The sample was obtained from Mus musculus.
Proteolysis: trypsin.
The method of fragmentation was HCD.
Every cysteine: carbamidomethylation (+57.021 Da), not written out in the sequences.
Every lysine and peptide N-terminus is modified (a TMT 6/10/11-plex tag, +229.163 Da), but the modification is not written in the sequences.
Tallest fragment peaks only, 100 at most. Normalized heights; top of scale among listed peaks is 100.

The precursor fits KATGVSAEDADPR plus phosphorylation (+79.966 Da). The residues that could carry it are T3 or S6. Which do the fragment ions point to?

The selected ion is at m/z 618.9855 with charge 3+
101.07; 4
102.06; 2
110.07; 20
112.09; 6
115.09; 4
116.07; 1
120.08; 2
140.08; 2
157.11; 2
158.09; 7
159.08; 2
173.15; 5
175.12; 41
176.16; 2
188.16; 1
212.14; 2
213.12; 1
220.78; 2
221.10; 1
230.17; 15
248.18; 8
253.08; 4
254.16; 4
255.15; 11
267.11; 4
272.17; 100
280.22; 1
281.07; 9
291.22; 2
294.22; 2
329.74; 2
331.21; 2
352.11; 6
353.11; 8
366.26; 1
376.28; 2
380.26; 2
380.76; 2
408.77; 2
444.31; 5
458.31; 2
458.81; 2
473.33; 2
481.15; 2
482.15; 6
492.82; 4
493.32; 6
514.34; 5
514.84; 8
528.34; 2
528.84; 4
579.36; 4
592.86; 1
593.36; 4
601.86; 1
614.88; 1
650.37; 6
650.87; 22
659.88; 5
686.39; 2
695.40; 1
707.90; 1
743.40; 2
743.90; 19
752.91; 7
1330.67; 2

The modification sits at S6, so the peptide is KATGVS[Phospho]AEDADPR. b3^2+ at 380.26, b4^2+ at 408.77 and b5^2+ at 458.31: consistent with S6, not with T3.

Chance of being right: 99%
Annotation: immonium E (102.06), immonium R-17 (112.09), y1-18 (157.11), y1-17 (158.09), int. TG (159.08), y1 (175.12), cleaved tag (230.17), y2-18 (254.16), y2-17 (255.15), y2 (272.17), b1^2+ (294.22), b2^2+ (329.74), b3^2+ (380.26), b4^2+ (408.77), b5^2+ (458.31), b5^2+ isotope (458.81), b6-98^2+ (492.82), b7-98^2+ (528.34), b8-98^2+ (592.86), b9-98^2+ (650.37), b11-98^2+ (743.40)